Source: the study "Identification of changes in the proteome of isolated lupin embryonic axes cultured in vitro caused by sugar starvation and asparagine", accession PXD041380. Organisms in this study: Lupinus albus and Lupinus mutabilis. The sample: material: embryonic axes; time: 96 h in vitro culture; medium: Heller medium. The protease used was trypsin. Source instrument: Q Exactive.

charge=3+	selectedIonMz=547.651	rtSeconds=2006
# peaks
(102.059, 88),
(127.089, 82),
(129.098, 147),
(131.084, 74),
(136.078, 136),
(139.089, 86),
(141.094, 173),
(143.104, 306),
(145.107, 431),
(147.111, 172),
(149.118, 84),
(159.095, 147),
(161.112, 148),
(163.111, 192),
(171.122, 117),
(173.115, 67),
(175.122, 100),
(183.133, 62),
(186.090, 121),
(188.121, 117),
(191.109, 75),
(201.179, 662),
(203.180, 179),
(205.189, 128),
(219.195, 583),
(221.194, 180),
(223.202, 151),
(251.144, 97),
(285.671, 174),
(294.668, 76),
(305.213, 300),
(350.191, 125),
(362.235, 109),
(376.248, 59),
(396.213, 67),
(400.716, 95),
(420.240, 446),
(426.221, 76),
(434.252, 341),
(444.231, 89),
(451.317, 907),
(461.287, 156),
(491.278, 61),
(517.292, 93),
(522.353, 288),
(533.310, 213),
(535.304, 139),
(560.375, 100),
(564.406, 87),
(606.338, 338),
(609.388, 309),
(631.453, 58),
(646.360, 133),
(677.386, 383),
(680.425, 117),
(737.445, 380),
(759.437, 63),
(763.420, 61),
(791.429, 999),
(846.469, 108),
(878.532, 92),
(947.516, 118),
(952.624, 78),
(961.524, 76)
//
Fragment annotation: {"y1 +K(itraq8)": 451.317, "y2 +A": 522.353, "y3 +S": 609.388, "y4 +A": 680.425, "y5 +G": 737.445, "b1 +(itraq8)-E": 434.252, "b2 +T": 535.304, "b3 +A": 606.338, "b4 +A": 677.386, "b5 +N": 791.429, "b7 +IG": 961.524, "b2-H2O": 517.292, "a5": 763.420, "cleaved tag": 305.213}
ID: (itraq8)-ETAANIGASAK(itraq8)
Match confidence: 0.99
Modified residues: an iTRAQ 8-plex tag on the N-terminus and an iTRAQ 8-plex tag on K11 | Chemical formula: C56[13C]14H121N19[15N]2O23 | Matched intensity: 39% | Bond coverage: 10 of 10 | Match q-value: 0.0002 | Stretches of unproven order: none